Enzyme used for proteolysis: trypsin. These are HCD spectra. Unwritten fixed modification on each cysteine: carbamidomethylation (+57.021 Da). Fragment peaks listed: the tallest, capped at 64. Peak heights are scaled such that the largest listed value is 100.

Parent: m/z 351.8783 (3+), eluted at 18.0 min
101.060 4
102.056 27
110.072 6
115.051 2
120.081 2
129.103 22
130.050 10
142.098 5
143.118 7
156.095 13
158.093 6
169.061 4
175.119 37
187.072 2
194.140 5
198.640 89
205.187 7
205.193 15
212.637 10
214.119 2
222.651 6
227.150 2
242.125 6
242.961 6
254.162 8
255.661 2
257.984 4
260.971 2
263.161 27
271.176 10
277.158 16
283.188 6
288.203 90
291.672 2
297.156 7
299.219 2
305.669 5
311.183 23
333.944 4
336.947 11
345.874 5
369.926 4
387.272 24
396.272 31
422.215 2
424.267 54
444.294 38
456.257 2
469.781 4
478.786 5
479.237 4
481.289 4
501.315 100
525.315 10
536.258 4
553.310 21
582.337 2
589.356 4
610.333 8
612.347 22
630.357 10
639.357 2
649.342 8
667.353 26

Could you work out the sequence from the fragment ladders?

A precursor at m/z 351.8783 with charge 3+ means a neutral mass of 1052.613 Da.

y ions read from the C-terminal end; the starting point is water plus a proton (19.018):
y1 175.119: +156.101 = R
y2 288.203: +113.084 = L/I
y3 387.272: +99.069 = V
y4 444.294: +57.022 = G
y5 501.315: +57.021 = G
y6 630.357: +129.042 = E
From the final y ion to the whole peptide (MH+): 423.26 = residues left unassigned

b series from the N-terminal end, starting value H+ (1.007):
b2 254.162: +253.155 = maybe P + R; order not shown
b3 311.183: +57.021 = G
b4 424.267: +113.084 = L/I
b5 553.310: +129.043 = E
b6 610.333: +57.023 = G
b7 667.353: +57.020 = G
The whole peptide (MH+ - H2O) lies 368.26 above the last b ion, matching residues left unassigned

From these steps alone: [253.155 Da]GLEGGVLR. Leu and Ile weigh the same, so both are written L.

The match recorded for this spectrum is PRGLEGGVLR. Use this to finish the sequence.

Gap 253.155 -> PR (253.154)
Peptide mass: 1052.609 Da (calculated).

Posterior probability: 0.99
Matched peaks:
175.119,y1
288.203,y2
387.272,y3
194.140,y3++
444.294,y4
222.651,y4++
501.315,y5
630.357,y6
478.786,y9++
254.162,b2
311.183,b3
156.095,b3++
424.267,b4
212.637,b4++
553.310,b5
277.158,b5++
610.333,b6
305.669,b6++
667.353,b7
158.093,y1-NH3
271.176,y2-NH3
612.347,y6-H2O
469.781,y9-H2O++
297.156,b6-NH3++
649.342,b7-H2O
283.188,a3
396.272,a4
525.315,a5
582.337,a6
639.357,a7
345.874,prec-H2O+++
115.051,internal GG
169.061,internal EG-H2O
187.072,internal EG
214.119,internal GGV
456.257,internal RGLE
102.056,imm(E)